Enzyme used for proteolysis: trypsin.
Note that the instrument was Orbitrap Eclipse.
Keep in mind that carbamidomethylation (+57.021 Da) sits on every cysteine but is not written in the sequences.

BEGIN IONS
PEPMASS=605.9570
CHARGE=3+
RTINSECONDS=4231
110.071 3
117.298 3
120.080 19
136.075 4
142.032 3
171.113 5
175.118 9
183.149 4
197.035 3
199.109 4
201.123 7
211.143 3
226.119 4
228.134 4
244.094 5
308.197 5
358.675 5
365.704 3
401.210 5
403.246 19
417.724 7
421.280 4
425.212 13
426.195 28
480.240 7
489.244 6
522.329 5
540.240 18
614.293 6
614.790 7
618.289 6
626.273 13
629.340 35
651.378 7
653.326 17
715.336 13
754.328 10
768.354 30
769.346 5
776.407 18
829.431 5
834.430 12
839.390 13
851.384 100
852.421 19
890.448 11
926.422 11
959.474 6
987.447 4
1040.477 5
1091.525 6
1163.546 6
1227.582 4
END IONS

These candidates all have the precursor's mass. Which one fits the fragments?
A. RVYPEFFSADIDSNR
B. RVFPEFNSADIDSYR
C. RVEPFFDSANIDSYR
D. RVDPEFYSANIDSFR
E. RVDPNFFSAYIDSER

B, which is RVFPEFNSADIDSYR. Match counts for b and y ions: 1 for A, 14 for B, 8 for C, 1 for D and 1 for E.

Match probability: 90%
Fragment ions: b2-17^2+ = 120.080; immonium Y = 136.075; y1 = 175.118; b3 = 403.246; y3 = 425.212; b8-18^2+ = 480.240; b8^2+ = 489.244; y4 = 540.240; b5 = 629.340; y5 = 653.326; y6 = 768.354; b6 = 776.407; y7 = 839.390; b7 = 890.448; y8 = 926.422; b8-18 = 959.474; y9 = 1040.477; b10 = 1163.546